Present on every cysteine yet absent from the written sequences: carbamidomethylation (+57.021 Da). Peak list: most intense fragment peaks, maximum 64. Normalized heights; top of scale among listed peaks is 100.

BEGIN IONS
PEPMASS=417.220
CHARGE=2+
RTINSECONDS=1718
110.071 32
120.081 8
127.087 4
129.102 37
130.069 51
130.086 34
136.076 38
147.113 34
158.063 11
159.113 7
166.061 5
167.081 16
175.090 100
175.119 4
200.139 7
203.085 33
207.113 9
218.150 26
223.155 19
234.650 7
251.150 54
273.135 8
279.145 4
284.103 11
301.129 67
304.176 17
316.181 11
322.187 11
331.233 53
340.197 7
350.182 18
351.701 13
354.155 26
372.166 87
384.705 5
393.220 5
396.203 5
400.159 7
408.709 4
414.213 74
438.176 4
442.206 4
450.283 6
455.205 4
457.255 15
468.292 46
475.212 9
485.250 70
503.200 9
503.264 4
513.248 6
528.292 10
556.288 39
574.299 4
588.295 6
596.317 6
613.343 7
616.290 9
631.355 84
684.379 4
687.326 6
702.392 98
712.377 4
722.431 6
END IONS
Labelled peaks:
ion	m/z
y1+	147.113
y2+	218.150
y3+	331.233
y4+	468.292
y4++	234.650
y5+	631.355
y5++	316.181
y6+	702.392
y6++	351.701
b2+	203.085
b5+	616.290
b6+	687.326
y1-H2O+	129.102
y1-NH3+	130.086
y2-H2O+	200.139
y4-H2O+	450.283
a2+	175.090
a5+	588.295
precursor-NH3++	408.709
int. HL-CO	223.155
int. HL	251.150
int. YH-CO	273.135
int. YH	301.129
int. HLA	322.187
int. AYH	372.166
int. YHL	414.213
int. AYHL	485.250
Imm-H	110.071
Imm-Y	136.076
Best hit: MAYHLAK (confidence 0.99)
PTMs: none; Molecular formula: C38H60N10O9S; Monoisotopic mass: 832.4265 Da; Explained intensity: 75%; Cleavages seen: 6 of 6; From protein: 11-beta-hydroxysteroid dehydrogenase 1 (HSD11B1, P28845); Species: Homo sapiens; Measured neutral mass: 832.425 Da; Residues whose order the peaks leave open: none

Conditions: The sample derives from Homo sapiens. Fragmentation mode: HCD.